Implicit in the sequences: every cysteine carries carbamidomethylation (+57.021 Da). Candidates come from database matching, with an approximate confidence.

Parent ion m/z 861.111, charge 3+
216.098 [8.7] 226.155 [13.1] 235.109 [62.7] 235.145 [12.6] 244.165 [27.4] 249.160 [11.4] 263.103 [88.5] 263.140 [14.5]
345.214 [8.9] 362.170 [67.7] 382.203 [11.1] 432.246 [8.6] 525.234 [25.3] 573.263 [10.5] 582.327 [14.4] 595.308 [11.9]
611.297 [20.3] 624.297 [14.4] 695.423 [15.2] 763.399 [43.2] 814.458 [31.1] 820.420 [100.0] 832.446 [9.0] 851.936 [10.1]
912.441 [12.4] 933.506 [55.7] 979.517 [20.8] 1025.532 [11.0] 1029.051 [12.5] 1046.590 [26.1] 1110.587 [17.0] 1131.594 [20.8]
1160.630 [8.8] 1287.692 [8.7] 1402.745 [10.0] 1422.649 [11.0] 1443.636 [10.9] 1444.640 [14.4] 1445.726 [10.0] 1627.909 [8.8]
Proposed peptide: DFVYVSQDPKDQLLLGPAYSTPK (0.99)
Mods: none; Molecular formula: C119H181N27O37; Monoisotopic mass: 2580.3112 Da; Matched intensity: 80%; Cleavages seen: 14 of 22; Observed mass: 2580.311 Da
Interpreted peaks:
820.420  y8
263.103  b2
362.170  b3
235.109  a2
933.506  y9
763.399  y7
814.458  y15++
244.165  y2
1046.590  y10
525.234  b4
979.517  y18++
1110.587  y20++
263.140  VY internal
582.327  PKDQL internal
624.297  b5
226.155  y2-H2O
235.145  VY-CO internal
1029.051  y19++
595.308  y5
382.203  y7++
1422.649  b12
345.214  y3
1627.909  y15
216.098  SQ internal
432.246  y4

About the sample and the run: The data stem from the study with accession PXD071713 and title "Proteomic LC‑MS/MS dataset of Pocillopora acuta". Sample: Pocillopora acuta. Experimental condition: material: whole larvae (pool of 10); time: planula larva. Enzyme used for proteolysis: trypsin. Peptides were fragmented with HCD and the spectra were recorded on Q Exactive HF.